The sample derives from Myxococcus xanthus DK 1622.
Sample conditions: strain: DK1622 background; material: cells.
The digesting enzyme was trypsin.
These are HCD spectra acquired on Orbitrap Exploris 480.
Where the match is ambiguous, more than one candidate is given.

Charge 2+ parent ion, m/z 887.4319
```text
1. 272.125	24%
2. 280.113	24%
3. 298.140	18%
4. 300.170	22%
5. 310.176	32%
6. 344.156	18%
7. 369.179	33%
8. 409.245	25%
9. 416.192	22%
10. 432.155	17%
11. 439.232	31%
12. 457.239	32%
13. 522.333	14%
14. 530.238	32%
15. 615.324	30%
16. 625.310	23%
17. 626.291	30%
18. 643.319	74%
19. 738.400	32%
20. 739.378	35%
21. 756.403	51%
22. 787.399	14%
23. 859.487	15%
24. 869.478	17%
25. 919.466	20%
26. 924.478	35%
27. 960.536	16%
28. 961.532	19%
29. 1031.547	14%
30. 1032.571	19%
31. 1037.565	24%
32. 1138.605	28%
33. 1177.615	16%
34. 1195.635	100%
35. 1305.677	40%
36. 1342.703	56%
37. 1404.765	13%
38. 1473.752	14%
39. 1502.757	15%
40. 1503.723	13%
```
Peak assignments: 310.176: y(2) +YK, 409.245: y(3) +V, 522.333: y(4) +L, 924.478: y(7) +DTW, 1037.565: y(8) +I, 1138.605: y(9) +T, 1195.635: y(10) +G, 1342.703: y(11) +F, 272.125: b(3) +GDV, 432.155: b(4) +C[Carbamidomethyl], 1177.615: y(10)-H2O
Peptide: GDVC[Carbamidomethyl]FGTIDTWLVYK - high, 99%
Chemical formula: C82H120N18O24S
Precursor error: +2.8 ppm
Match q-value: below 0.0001
Protein match: Glycerol kinase (glpK, Q1CXI5)
Taxon: Myxococcus xanthus
Measured neutral mass: 1772.849 Da